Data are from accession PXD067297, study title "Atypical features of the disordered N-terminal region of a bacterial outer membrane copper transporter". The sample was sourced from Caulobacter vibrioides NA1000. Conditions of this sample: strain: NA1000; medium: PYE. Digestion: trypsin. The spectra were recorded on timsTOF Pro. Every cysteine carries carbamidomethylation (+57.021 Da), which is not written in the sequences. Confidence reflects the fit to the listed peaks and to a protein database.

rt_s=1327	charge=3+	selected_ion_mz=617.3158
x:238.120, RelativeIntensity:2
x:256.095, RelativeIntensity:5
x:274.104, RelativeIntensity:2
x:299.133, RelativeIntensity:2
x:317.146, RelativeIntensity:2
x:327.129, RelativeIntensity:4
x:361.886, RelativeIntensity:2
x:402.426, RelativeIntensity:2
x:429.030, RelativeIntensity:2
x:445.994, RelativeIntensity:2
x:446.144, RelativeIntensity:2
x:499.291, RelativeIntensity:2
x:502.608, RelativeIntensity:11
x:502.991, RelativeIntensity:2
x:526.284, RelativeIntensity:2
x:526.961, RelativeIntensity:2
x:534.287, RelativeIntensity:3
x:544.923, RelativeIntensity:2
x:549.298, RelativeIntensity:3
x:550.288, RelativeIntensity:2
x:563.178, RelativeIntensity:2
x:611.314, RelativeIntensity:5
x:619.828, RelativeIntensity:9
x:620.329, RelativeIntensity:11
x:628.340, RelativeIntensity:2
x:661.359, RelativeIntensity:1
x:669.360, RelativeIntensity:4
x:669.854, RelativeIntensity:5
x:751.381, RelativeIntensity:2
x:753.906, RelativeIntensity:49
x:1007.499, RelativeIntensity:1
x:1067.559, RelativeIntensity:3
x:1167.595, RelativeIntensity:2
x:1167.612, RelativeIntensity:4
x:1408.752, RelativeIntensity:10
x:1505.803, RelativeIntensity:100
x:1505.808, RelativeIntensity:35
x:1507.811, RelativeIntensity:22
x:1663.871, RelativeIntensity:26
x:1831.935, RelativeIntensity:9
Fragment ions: {"y4": 499.291, "y5 +E": 628.340, "y11": 1167.612, "y12^2 +A": 619.828, "y13^2 +V": 669.360, "y14 +A": 1408.752, "y15 +P": 1505.808, "y16^3 +A": 526.284, "y17 +S": 1663.871, "b3 +GES": 274.104, "y10-NH3": 1067.559, "b3-H2O": 256.095, "b4-H2O": 327.129, "precursor-H2O^3": 611.314, "y12^2 M+1": 620.329}
Proposed peptides:
* GESAPAVAT[Dehydrated]GDGVKEPLNR - weak
* GESAPAVATGD[Dehydrated]GVKEPLNR - very weak
Protein: Outer membrane protein (CCNA_03609, A0A0H3CCM9)
Location: 375-393